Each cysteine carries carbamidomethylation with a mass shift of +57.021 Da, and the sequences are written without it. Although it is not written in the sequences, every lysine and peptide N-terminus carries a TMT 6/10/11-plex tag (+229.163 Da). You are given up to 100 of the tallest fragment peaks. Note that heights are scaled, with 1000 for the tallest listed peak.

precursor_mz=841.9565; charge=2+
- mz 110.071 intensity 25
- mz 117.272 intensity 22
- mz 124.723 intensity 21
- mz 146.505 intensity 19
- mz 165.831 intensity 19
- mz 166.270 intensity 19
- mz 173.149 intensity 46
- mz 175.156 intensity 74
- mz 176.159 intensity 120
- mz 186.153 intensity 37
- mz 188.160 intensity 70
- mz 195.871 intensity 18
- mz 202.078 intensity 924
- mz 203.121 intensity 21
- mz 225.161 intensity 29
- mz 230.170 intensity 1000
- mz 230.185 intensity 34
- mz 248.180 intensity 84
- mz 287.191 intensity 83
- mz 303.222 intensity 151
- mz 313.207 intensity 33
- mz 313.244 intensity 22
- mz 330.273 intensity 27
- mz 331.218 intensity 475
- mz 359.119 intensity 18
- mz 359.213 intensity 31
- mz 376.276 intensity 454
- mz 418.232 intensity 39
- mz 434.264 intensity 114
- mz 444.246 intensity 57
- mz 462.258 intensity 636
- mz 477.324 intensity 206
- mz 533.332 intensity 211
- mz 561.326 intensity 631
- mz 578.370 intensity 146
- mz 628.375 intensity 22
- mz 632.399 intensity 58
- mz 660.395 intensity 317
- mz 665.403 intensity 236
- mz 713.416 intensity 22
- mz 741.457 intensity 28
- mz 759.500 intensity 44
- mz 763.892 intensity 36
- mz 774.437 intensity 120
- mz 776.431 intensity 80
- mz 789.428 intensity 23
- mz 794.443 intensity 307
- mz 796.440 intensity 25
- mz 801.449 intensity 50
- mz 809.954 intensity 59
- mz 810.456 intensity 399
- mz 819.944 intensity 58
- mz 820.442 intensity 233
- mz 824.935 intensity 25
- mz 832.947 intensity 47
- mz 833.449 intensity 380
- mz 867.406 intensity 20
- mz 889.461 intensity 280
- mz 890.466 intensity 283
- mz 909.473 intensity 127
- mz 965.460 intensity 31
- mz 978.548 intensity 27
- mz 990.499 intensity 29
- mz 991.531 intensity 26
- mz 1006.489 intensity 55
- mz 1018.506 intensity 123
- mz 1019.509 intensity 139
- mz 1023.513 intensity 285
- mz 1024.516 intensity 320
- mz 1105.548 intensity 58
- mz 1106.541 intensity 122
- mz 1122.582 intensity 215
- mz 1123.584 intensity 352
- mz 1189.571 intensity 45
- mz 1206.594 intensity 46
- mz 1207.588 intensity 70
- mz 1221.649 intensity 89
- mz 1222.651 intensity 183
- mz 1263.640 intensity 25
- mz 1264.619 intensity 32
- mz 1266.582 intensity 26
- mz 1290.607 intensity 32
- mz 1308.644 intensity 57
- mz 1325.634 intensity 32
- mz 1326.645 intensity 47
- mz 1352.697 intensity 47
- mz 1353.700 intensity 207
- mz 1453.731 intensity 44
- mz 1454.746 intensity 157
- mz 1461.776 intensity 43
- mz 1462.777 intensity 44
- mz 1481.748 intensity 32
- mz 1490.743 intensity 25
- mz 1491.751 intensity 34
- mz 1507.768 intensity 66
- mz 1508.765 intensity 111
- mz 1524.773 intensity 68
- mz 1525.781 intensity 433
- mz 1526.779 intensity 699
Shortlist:
1. TMVVNDESTTK, 0.99
Modified residues: only the fixed ones | Chemical formula: C65[13C]8H125N15[15N]2O25S | Monoisotopic mass: 1681.8962 Da | Precursor error: +1.3 ppm | Explained intensity: 57% | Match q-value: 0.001
Fragment ions: 376.276 y(1)+; 477.324 y(2)+; 578.370 y(3)+; 665.403 y(4)+; 794.443 y(5)+; 909.473 y(6)+; 1023.513 y(7)+; 1122.582 y(8)+; 1221.649 y(9)+; 1352.697 y(10)+; 331.218 b(1)+; 462.258 b(2)+; 561.326 b(3)+; 660.395 b(4)+; 774.437 b(5)+; 889.461 b(6)+; 1018.506 b(7)+; 1105.548 b(8)+; 1206.594 b(9)+; 776.431 y(5)-H2O+; 1006.489 y(7)-NH3+; 444.246 b(2)-H2O+; 1290.607 b(10)-NH3+; 303.222 a(1)+; 434.264 a(2)+; 533.332 a(3)+; 632.399 a(4)+; 832.947 precursor-H2O++; 833.449 precursor-NH3++; 359.119 internal NDE; 230.170 intact tag; 890.466 b(6)+ 13C; 1019.509 b(7)+ 13C; 1024.516 y(7)+ 13C

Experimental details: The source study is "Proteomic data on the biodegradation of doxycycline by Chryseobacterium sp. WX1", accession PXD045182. The sample derives from Chryseobacterium sp. P567. The digestion used trypsin. Instrument: Orbitrap Exploris 480, HCD.